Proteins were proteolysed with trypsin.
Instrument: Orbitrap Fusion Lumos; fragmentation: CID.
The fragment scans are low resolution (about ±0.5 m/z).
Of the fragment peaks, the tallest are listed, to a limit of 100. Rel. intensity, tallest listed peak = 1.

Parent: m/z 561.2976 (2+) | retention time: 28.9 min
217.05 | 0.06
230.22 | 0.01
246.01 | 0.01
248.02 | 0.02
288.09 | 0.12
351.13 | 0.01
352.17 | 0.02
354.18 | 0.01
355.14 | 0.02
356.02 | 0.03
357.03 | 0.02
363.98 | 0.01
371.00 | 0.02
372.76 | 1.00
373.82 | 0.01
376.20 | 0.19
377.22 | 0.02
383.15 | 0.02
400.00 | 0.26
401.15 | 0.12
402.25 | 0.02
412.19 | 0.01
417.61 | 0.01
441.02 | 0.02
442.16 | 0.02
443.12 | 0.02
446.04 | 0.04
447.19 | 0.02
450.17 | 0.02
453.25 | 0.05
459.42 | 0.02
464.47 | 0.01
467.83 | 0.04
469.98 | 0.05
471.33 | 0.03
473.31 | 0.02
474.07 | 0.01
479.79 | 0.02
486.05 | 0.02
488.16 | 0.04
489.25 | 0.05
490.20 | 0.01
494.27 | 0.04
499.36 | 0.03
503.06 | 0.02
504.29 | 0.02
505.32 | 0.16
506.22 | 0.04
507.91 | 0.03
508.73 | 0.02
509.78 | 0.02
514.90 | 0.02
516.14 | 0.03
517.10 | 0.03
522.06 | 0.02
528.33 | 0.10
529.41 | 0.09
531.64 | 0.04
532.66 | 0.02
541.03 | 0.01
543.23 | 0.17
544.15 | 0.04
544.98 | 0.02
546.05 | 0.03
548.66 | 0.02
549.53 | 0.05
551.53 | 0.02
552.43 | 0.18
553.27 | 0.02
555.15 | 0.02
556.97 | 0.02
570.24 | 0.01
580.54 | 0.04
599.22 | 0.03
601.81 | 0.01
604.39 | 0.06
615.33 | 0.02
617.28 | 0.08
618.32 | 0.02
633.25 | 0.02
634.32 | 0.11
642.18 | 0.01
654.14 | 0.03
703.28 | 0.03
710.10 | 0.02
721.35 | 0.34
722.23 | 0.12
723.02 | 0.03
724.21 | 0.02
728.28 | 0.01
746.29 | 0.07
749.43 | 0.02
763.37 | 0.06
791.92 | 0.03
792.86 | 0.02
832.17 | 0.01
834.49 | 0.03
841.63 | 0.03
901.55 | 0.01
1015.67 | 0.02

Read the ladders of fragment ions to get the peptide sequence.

Neutral mass 1120.581 Da (precursor m/z 561.2976, 2+).

y ladder, starting at 19.018 for water plus a proton, read from the C-terminus:
y1 376.20: +357.18 = K(+229.16)
y2 505.32: +129.12 = E
y3 634.32: +129.00 = E
y4 721.35: +87.03 = S
y5 834.49: +113.14 = L/I
Last y ion to whole peptide (MH+): 287.10 = a mass that would fit M + R, or T + W

b series (read from the N-terminus; start 1.007, a proton):
b2 217.05: +216.04 = a mass that would fit D + T, or E + S
b3 288.09: +71.04 = A
b5 488.16: +200.07 = a mass that would fit A + E, or L/I + S, or T + V
b7 746.29: +258.13 = a gap consistent with E + E
Mass difference, last b ion to MH+ minus H2O: 357.29 = K(+229.16)

So far the sequence reads <216.04>ALSEEK[TMT6plex], with masses in place of the unread parts. I and L are not distinguished.

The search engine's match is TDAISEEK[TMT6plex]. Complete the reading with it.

216.04: TD, 216.075 by calculation
Calculated mass 1120.581 Da; observed 1120.581 Da.

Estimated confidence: very strong
Peak labels:
| m/z | ion |
|---|---|
| 217.05 | b2 |
| 288.09 | b3 |
| 376.20 | y1 |
| 377.22 | y1+i |
| 383.15 | b4-H2O |
| 453.25 | y6(2+) |
| 488.16 | b5 |
| 505.32 | y2 |
| 506.22 | y2+i |
| 552.43 | prec-H2O(2+) |
| 599.22 | b6-H2O |
| 634.32 | y3 |
| 703.28 | y4-H2O |
| 721.35 | y4 |
| 722.23 | y4+i |
| 746.29 | b7 |
| 834.49 | y5 |